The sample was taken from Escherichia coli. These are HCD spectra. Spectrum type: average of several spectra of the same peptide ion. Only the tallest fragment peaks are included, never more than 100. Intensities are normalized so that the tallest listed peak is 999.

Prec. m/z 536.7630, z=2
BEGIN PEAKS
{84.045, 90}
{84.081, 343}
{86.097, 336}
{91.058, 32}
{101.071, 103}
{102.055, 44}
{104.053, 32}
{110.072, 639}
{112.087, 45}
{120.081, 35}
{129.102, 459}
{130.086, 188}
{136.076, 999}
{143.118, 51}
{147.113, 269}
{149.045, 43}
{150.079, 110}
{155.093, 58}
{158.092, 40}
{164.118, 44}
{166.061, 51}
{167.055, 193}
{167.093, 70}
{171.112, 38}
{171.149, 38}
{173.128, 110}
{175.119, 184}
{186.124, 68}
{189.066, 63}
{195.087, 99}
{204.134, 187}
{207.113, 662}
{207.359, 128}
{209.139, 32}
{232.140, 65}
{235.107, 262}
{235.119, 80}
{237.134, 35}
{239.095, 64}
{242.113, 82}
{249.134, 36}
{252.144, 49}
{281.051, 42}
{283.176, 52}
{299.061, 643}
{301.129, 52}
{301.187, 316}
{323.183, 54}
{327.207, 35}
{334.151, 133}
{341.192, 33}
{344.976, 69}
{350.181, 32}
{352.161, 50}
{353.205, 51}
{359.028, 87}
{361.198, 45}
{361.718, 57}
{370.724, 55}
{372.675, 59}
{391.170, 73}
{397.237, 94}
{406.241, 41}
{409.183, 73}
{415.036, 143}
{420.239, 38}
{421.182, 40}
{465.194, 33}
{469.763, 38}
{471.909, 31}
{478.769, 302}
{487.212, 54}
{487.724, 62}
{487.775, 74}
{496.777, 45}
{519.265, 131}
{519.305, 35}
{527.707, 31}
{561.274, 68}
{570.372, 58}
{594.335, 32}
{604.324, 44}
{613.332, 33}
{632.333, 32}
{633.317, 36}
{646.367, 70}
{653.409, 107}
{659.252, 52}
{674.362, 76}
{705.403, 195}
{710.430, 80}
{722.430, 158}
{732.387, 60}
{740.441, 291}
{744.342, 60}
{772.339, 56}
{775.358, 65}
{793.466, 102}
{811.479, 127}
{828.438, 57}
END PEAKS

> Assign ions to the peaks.
147.113 → y1 +K
204.134 → y2 +G
301.187 → y3 +P
570.372 → y5 +RL
235.107 → b2 +YA
659.252 → b5 +ST(+79.97)R
772.339 → b6 +L
129.102 → y1-18
130.086 → y1-17
186.124 → y2-18
283.176 → y3-18
653.409 → y6-98
327.207 → y6-98^2
740.441 → y7-98
370.724 → y7-98^2
811.479 → y8-98
406.241 → y8-98^2
561.274 → b5-98
674.362 → b6-98
828.438 → b8-98
207.113 → a2
744.342 → a6
487.775 → p-98^2
84.081 → immonium K-17
86.097 → immonium L/I
112.087 → immonium R-17
136.076 → immonium Y

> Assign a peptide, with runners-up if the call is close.
YAST(+79.97)RLPGK [95%]